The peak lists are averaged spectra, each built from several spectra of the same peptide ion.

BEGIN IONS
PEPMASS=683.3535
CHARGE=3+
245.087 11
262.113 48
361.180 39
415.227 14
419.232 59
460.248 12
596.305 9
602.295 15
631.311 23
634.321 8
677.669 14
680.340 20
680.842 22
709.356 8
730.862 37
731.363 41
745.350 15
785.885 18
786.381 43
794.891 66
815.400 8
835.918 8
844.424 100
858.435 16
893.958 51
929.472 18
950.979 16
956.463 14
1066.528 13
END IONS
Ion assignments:
419.232  y3
631.311  y5
745.350  y6
858.435  y7
929.472  y8
1066.528  y9
602.295  y10^2+
680.340  y12^2+
730.862  y13^2+
794.891  y14^2+
844.424  y15^2+
893.958  y16^2+
596.305  y16^3+
950.979  y17^2+
634.321  y17^3+
262.113  b2
361.180  b3
460.248  b4
709.356  b13^2+
815.400  b15^2+
785.885  y14-H2O^2+
786.381  y14-NH3^2+
835.918  y15-NH3^2+
245.087  b2-NH3
677.669  prec-NH3^3+
680.842  y12^2+ 13C
731.363  y13^2+ 13C
Likeliest peptide: FNVVQTGVHHALNPDPFR, probability 99%
PTMs: none; Theoretical neutral mass: 2047.0388 Da; Stretches of unproven order: G7-V8, P14-D15, P16-R18

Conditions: Source organism: Zea mays. Precursor fragmentation: CID.